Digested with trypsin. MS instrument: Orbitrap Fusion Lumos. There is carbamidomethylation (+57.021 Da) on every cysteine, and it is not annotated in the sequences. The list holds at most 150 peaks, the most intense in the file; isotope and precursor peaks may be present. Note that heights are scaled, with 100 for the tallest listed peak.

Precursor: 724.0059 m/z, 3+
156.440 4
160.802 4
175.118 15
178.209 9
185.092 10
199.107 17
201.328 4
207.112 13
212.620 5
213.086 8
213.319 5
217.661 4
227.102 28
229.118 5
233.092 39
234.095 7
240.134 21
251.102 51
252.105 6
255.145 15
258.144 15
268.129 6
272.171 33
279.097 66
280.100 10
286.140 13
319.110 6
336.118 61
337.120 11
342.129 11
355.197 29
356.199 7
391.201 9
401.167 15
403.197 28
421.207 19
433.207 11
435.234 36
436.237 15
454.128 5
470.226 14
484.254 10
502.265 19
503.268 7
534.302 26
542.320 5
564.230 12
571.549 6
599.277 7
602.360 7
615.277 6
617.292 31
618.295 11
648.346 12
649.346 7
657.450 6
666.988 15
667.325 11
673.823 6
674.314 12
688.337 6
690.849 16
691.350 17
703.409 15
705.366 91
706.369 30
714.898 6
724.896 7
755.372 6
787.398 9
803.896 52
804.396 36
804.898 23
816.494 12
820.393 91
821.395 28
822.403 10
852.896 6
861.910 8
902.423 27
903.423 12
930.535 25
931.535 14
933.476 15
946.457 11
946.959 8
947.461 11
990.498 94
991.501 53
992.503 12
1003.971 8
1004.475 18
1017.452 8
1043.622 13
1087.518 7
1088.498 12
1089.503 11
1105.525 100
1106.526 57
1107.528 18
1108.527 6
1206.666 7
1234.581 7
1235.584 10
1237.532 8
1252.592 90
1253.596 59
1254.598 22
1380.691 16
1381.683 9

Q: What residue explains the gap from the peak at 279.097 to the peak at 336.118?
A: It works out to 57.021, which fits glycine (G) (residue mass 57.021).

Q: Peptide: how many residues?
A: A total of 19 residues.

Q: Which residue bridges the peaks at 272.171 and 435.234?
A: Difference 163.063, in line with tyrosine (Y) (residue mass 163.063).

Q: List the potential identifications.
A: {"YDGLDPEKFN[Deamidated]GIDGNVYPR": "99%"}

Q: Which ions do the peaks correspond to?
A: 175.118: y1; 185.092: int DP-CO; 199.107: int PE-CO; 213.086: int DP; 227.102: int PE; 229.118: int LD; 240.134: int EK-H2O; 251.102: a2; 252.105: a2 13C; 255.145: y2-NH3; 258.144: int EK; 272.171: y2; 279.097: b2; 280.100: b2 13C; 286.140: int DGL; 336.118: b3; 337.120: b3 13C; 342.129: int DPE; 355.197: int PEK; 356.199: int PEK 13C; 401.167: int DGLD; 433.207: int FN[Deamidated]GI; 435.234: y3; 436.237: y3 13C; 470.226: int DPEK; 502.265: int PEKF; 503.268: int PEKF 13C; 534.302: y4; 564.230: b5; 617.292: int PEKFN[Deamidated]; 618.295: int PEKFN[Deamidated] 13C; 648.346: y5; 649.346: y5 13C; 674.314: int PEKFN[Deamidated]G; 688.337: y6-NH3; 690.849: y12(2+); 691.350: y12(2+) 13C; 705.366: y6; 706.369: y6 13C; 755.372: y13(2+); 803.896: y14(2+); 804.396: y14(2+) 13C; 804.898: y14(2+) 13C2; 820.393: y7; 821.395: y7 13C; 822.403: y7 13C2; 852.896: y15-NH3(2+); 933.476: y8; 946.457: y17(2+); 946.959: y17(2+) 13C; 947.461: y17(2+) 13C2; 990.498: y9; 991.501: y9 13C; 992.503: y9 13C2; 1003.971: y18(2+); 1004.475: y18(2+) 13C; 1087.518: y10-H2O; 1088.498: y10-NH3; 1089.503: y10-NH3 13C; 1105.525: y10; 1106.526: y10 13C; 1107.528: y10 13C2; 1108.527: y10 13C3; 1234.581: y11-H2O; 1235.584: y11-H2O 13C; 1237.532: b11; 1252.592: y11; 1253.596: y11 13C; 1254.598: y11 13C2; 1380.691: y12; 1381.683: y12 13C

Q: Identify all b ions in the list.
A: b2, b3, b5 and b11.

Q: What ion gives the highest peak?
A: The ion observed at m/z 1105.525 is y10. It represents the last 10 residues (NGIDGNVYPR), charge 1+.

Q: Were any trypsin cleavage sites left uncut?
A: 1 missed, following K8.

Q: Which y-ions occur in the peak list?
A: y1, y2, y3, y4, y5, y6, y7, y8, y9, y10, y11, y12, y13, y14, y17 and y18.